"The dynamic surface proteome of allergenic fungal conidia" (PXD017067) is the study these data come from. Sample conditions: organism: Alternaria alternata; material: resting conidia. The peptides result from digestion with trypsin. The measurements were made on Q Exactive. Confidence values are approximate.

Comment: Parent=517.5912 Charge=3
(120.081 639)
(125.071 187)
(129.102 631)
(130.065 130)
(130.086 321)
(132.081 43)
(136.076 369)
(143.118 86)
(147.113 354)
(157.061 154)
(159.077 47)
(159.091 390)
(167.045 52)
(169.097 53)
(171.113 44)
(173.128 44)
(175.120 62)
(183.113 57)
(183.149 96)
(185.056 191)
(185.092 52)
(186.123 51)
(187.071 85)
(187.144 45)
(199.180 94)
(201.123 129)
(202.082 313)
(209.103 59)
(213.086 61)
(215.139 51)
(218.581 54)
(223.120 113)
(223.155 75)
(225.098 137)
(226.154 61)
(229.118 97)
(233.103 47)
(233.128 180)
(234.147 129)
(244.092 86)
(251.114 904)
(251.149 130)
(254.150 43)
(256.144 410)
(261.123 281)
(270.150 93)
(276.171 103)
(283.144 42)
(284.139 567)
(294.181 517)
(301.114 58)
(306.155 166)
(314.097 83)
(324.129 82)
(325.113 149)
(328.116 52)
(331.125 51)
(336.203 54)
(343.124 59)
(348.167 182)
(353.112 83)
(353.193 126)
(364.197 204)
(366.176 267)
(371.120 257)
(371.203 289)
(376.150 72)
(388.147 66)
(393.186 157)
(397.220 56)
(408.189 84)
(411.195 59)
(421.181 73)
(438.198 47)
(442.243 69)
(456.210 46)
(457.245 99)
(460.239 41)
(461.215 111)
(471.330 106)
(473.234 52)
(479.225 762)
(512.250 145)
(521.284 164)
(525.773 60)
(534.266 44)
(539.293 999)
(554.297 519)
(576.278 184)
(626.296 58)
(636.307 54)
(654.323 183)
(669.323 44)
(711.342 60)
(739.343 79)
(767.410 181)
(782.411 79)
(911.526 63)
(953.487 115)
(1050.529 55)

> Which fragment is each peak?
129.10 (y1-18), 130.09 (y1-17), 147.11 (y1), 159.09 (imm(W)), 185.06 (b2-17), 202.08 (b2), 234.15 (y2), 270.15 (y5(2+)), 301.11 (int(NEG)), 306.16 (int(PAH)), 314.10 (b3-17), 331.13 (b3), 353.19 (y3-18), 371.12 (b4-17), 371.20 (y3), 388.15 (b4), 393.19 (int(PAHS)), 421.18 (int(DPAH)), 442.24 (y4), 512.25 (int(PWID)), 521.28 (y5-18), 525.77 (y9(2+)), 539.29 (y5), 636.31 (y6-18), 654.32 (y6), 767.41 (y7), 953.49 (y8), 1050.53 (y9)

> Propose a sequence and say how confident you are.
SNEGIPWIDPAHSK (0.99)